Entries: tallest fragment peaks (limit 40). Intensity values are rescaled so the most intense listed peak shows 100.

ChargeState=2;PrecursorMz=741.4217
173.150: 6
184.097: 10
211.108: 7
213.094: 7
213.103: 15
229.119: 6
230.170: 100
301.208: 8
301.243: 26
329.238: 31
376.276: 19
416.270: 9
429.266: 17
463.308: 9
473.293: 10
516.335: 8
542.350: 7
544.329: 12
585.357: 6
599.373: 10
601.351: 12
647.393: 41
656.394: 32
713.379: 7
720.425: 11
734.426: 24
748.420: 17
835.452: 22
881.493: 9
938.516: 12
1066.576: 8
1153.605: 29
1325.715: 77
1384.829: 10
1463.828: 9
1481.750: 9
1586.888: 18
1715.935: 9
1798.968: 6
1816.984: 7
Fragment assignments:
y1+ +K(tmt): 376.276
y2+ +S: 463.308
y4+ +PS: 647.393
y5+ +S: 734.426
y6+ +F: 881.493
y7+ +G: 938.516
y9+ +GA: 1066.576
y10+ +S: 1153.605
b1+ +(tmt)-V: 329.238
b2+ +S: 416.270
b3+ +G: 473.293
b4+ +A: 544.329
b5+ +G: 601.351
b6+ +F: 748.420
b7+ +S: 835.452
a1+: 301.243
a4+: 516.335
a6+: 720.425
tag ion: 230.170
Sequence: (tmt)-VSGAGFSPSSK(tmt)
Confidence in the match: 99%
Close rivals: -
PTMs: a TMT 6/10/11-plex tag on the N-terminus and a TMT 6/10/11-plex tag on K11
Elemental formula: C60[13C]8H110N14[15N]2O20
Monoisotopic mass: 1480.8291 Da
Explained intensity: 59%
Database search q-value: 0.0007
Protein match: 182 kDa tankyrase-1-binding protein (TNKS1BP1, Q9C0C2)
Residues: 1132-1142
Taxon: Homo sapiens

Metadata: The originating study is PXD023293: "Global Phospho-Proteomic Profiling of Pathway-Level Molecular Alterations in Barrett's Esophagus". Sample: Homo sapiens. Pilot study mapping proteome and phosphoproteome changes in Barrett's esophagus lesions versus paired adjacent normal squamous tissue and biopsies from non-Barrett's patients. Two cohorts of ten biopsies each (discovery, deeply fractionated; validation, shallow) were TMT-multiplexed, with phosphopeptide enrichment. The enzyme used for digestion was trypsin. Data were collected on Q Exactive HF-X. The software merged each recognised isotope cluster into one peak at charge 1.